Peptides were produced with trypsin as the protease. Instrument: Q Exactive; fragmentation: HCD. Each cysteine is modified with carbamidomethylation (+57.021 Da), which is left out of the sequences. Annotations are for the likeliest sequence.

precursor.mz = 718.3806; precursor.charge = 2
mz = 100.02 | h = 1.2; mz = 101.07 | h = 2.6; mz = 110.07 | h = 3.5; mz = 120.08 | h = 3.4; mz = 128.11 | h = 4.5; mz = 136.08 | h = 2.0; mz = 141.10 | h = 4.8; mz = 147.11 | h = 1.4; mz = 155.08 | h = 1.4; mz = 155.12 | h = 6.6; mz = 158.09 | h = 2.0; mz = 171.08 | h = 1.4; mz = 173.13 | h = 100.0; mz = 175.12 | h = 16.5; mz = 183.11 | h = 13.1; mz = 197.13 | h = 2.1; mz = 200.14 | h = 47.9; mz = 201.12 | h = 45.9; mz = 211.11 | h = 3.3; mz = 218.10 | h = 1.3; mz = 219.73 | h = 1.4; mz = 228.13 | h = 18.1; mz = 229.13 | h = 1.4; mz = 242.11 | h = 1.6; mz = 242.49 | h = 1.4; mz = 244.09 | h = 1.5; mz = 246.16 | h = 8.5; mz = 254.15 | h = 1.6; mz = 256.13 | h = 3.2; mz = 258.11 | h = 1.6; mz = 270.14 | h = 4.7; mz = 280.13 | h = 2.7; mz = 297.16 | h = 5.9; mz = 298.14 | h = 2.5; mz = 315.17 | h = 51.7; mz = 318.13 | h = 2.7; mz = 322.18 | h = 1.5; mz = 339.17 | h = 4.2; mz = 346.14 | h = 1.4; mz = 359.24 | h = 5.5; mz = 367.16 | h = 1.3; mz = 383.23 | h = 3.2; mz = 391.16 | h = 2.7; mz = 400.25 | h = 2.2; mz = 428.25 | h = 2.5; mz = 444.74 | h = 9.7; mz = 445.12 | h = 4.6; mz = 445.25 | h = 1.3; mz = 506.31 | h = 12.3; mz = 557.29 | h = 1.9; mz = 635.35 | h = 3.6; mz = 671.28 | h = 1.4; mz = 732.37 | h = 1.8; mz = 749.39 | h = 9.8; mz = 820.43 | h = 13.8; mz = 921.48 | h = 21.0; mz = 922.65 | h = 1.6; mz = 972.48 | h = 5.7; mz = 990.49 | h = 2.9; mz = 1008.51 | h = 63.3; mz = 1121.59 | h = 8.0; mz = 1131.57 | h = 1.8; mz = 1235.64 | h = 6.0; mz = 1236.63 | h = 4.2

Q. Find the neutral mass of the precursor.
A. The m/z less the proton mass (1.00728), all multiplied by 2, is 1434.747 Da.

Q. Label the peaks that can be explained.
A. 175.12 = y1+ | 246.16 = y2+ | 359.24 = y3+ | 506.31 = y4+ | 635.35 = y5+ | 749.39 = y6+ | 820.43 = y7+ | 921.48 = y8+ | 1008.51 = y9+ | 1121.59 = y10+ | 1235.64 = y11+ | 201.12 = b2+ | 315.17 = b3+ | 428.25 = b4+ | 158.09 = y1-NH3+ | 229.13 = y2-NH3+ | 732.37 = y6-NH3+ | 990.49 = y9-H2O+ | 183.11 = b2-H2O+ | 297.16 = b3-H2O+ | 298.14 = b3-NH3+ | 173.13 = a2+ | 400.25 = a4+ | 200.14 = int(NL-CO) | 228.13 = int(NL) | 244.09 = int(NE) | 391.16 = int(NEF) | 120.08 = immonium F

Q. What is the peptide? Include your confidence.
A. TVNLSTANEFIAR
Assignment confidence: 99%

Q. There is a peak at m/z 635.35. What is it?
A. The signal at m/z 635.35 corresponds to y5+, namely the last 5 residues (EFIAR), charge 1+.

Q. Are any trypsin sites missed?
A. Missed cleavages: none.